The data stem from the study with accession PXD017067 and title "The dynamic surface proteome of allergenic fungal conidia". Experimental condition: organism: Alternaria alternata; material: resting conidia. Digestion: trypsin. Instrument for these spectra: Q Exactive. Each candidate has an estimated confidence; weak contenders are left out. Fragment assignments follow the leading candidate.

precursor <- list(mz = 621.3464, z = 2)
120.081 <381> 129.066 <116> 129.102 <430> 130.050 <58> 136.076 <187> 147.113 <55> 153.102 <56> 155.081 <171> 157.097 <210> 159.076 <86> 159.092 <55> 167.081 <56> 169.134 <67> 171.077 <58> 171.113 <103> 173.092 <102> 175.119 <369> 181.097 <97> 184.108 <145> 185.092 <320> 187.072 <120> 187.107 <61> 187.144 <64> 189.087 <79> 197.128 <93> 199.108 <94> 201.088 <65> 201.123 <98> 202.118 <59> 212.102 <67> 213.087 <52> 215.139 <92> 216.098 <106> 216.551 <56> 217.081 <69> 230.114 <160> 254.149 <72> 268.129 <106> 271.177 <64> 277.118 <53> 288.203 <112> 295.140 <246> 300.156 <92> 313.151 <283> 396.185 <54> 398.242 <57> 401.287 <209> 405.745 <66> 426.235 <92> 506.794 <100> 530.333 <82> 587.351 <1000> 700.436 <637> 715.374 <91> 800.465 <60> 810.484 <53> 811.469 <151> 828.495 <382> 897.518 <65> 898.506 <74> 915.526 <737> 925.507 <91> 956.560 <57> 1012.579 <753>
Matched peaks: y1 +R = 175.119, y2 +L = 288.203, y3 +I = 401.287, y4 +E = 530.333, y5 +G = 587.351, y6 +I = 700.436, y7 +Q = 828.495, y8 +S = 915.526, y9 +P = 1012.579, y9²⁺ = 506.794, b2 +GA = 129.066, b3 +T = 230.114, y2-NH3 = 271.177, y7-H2O = 810.484, y7-NH3 = 811.469, y7-H2O²⁺ = 405.745, y8-H2O = 897.518, y8-NH3 = 898.506, b3-H2O = 212.102, b5-H2O = 396.185, a3 = 202.118, int. AT-H2O = 155.081, int. PS-CO = 157.097, int. GE-CO = 159.076, int. PS-H2O = 167.081, int. IG = 171.113, int. AT = 173.092, int. TP-H2O = 181.097, int. PS = 185.092, int. GE = 187.072, int. TP = 199.108, int. SQ = 216.098, int. PSQ-H2O = 295.140, int. IGE = 300.156, int. PSQ = 313.151, int. PSQI = 426.235
Candidate sequences:
  GATPSQIGEILR [99%]
PTMs: none; Chemical formula: C53H92N16O18; Error: +0.6 ppm; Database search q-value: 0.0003; Precursor neutral mass: 1240.678 Da